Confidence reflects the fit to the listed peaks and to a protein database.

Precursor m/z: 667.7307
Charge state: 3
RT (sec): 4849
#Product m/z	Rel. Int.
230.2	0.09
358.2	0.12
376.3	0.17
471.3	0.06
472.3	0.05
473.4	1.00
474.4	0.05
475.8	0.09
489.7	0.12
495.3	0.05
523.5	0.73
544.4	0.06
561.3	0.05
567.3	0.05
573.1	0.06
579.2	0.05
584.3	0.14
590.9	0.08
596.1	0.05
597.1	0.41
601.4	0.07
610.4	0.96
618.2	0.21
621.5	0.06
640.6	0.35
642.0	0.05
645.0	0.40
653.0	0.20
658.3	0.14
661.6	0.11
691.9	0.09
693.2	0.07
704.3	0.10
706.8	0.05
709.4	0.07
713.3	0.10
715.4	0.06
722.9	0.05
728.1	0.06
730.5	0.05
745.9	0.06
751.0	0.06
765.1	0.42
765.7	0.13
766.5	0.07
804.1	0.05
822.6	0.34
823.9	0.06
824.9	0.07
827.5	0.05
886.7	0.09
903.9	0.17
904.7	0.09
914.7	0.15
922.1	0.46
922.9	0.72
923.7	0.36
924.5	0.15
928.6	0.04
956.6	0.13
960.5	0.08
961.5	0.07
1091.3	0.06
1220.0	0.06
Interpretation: unassigned
Neutral mass: 2000.170 Da

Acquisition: The study covers Homo sapiens and Mus musculus. Recorded for this sample: material: sorted blood reticulocytes; method: TMT multiplexed, SPS-MS3 with FAIMS; fraction: BPRP fraction 09. Proteolytic enzyme: trypsin. For these spectra the fragmentation method was CID. Low-resolution MS/MS; allow 0.5 m/z on fragment masses.